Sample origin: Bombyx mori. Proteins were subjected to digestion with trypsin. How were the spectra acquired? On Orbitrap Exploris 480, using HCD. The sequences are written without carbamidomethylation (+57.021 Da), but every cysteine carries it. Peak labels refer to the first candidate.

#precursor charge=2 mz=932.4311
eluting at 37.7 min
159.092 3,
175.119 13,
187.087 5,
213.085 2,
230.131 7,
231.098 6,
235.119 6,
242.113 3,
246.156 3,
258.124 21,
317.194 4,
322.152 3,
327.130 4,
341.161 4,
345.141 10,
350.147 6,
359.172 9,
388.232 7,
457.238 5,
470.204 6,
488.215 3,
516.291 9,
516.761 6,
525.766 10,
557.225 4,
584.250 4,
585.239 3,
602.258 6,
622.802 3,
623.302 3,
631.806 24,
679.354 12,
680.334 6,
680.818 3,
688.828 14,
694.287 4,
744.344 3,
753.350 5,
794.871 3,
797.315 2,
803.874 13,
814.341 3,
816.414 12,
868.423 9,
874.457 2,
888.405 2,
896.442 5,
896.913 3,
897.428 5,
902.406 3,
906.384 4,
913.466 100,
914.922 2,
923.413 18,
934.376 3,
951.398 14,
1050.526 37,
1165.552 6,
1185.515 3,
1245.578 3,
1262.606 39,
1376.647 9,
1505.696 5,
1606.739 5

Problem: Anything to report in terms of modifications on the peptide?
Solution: Nope.

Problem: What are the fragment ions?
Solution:
159.092 imm(W)
175.119 y1
230.131 a2
231.098 internal TE
235.119 internal HP
246.156 y2
258.124 b2
317.194 y3
327.130 internal NPD
341.161 b3-H2O
345.141 internal TEN
350.147 internal PDH
359.172 b3
388.232 y4
457.238 y8++
470.204 b4-H2O
488.215 b4
516.291 y5
525.766 y9++
584.250 b5-H2O
602.258 b5
622.802 y11-H2O++
623.302 y11-H2O++ isotope
631.806 y11++
679.354 y6
688.828 y12++
744.344 y13-H2O++
753.350 y13++
794.871 y14-H2O++
797.315 b7-NH3
803.874 y14++
814.341 b7
816.414 y7
888.405 y15-NH3++
896.442 y8-NH3
896.913 y15++
913.466 y8
934.376 b8-NH3
951.398 b8
1050.526 y9
1165.552 y10
1185.515 b10
1245.578 y11-NH3
1262.606 y11
1376.647 y12
1505.696 y13
1606.739 y14

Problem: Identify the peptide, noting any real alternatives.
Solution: AWTENPDHPHYQAAAR
ID confidence: 99%

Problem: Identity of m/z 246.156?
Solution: The peak at m/z 246.156 is assigned to y2, which represents the last 2 residues (AR), charge 1+.

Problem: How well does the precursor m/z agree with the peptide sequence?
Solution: Calculated m/z 932.4297 implies an error of +1.5 ppm.